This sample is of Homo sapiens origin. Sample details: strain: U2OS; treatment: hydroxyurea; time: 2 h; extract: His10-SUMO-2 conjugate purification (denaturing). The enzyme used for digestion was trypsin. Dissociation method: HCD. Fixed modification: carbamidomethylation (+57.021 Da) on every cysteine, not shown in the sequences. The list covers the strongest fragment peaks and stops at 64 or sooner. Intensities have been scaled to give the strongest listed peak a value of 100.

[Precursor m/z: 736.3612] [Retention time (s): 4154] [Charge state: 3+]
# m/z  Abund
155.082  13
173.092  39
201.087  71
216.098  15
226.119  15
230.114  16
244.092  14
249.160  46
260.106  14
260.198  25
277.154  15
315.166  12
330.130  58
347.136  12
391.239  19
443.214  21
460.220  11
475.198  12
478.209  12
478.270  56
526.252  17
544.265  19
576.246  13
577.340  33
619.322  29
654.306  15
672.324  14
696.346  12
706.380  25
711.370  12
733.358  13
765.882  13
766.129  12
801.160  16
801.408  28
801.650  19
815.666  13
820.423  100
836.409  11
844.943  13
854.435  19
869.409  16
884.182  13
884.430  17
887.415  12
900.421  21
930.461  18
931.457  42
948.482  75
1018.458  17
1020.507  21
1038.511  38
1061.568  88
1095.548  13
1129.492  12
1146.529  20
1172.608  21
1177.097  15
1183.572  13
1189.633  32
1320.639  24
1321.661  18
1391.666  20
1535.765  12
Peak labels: [(260.198, "y2"), (391.239, "y3"), (478.270, "y4"), (577.340, "y5"), (706.380, "y6"), (820.423, "y7"), (948.482, "y8"), (1061.568, "y9"), (1189.633, "y10"), (1535.765, "y13"), (201.087, "b2"), (330.130, "b3"), (443.214, "b4"), (544.265, "b5"), (672.324, "b6"), (887.415, "b8"), (1018.458, "b9"), (1146.529, "b10"), (930.461, "y8-H2O"), (931.457, "y8-NH3"), (1172.608, "y10-NH3"), (526.252, "b5-H2O"), (654.306, "b6-H2O"), (869.409, "b8-H2O"), (1129.492, "b10-NH3"), (173.092, "a2"), (216.098, "internal TN"), (230.114, "internal TQ"), (244.092, "internal NE"), (260.106, "internal MQ"), (475.198, "internal QTNM")]
Top candidate: AEELTQTNMQLQNEVSMLK, probability 99%
Modifications: none | Formula: C91H155N25O34S2 | Calculated monoisotopic mass: 2206.0610 Da | Species: Homo sapiens | Neutral mass: 2206.062 Da | Order not shown by the fragments: A1-E2, T7-N8, L18-K19